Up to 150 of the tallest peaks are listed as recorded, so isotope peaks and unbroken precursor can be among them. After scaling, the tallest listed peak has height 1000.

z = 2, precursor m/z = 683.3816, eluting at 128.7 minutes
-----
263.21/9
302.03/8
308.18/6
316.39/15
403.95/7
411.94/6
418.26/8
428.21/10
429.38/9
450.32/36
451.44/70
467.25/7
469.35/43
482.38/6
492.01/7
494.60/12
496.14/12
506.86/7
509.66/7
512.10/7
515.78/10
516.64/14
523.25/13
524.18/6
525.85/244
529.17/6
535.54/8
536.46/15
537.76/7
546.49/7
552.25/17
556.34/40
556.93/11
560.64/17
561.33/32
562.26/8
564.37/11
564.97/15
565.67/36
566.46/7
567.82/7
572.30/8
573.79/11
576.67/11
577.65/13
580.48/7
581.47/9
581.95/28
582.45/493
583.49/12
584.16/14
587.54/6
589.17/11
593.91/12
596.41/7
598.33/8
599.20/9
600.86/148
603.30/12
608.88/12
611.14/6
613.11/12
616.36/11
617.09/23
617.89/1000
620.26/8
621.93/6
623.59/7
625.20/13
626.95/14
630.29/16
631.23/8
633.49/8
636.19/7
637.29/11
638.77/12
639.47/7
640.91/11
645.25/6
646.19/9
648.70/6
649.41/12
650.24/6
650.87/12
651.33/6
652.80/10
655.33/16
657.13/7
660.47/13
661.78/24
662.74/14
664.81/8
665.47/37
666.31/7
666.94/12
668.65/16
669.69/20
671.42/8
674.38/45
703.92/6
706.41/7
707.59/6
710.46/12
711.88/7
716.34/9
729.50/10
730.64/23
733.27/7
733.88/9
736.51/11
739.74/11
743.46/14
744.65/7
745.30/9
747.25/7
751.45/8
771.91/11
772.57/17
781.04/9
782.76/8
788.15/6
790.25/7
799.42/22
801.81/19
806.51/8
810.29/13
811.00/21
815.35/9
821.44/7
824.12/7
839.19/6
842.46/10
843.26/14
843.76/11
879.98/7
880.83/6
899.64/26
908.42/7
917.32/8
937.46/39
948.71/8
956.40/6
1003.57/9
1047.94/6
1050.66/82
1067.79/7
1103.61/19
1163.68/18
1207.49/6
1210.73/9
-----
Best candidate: [TMTpro]-IC[Carbamidomethyl]NNMLLAI, probability 85%
Cleavages seen: 2 of 8
Organism: Mus musculus
Stretches of unproven order: I1-M5, L7-I9
Identified fragments:
- b(2)-NH3, 561.33
- b(2)-NH3 13C, 562.26
- b(5), 937.46
- b(6), 1050.66

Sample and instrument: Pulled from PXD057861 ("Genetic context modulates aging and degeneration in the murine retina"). Organism(s): Mus musculus. Conditions of this sample: material: retina; mixed conditions: nine mouse strains at 4, 12 and 18 months, both sexes, plus pooled carrier channel. enzyme=trypsin. Note that the data were acquired on Orbitrap Eclipse with CID fragmentation. Fragment tolerance: 0.5 m/z.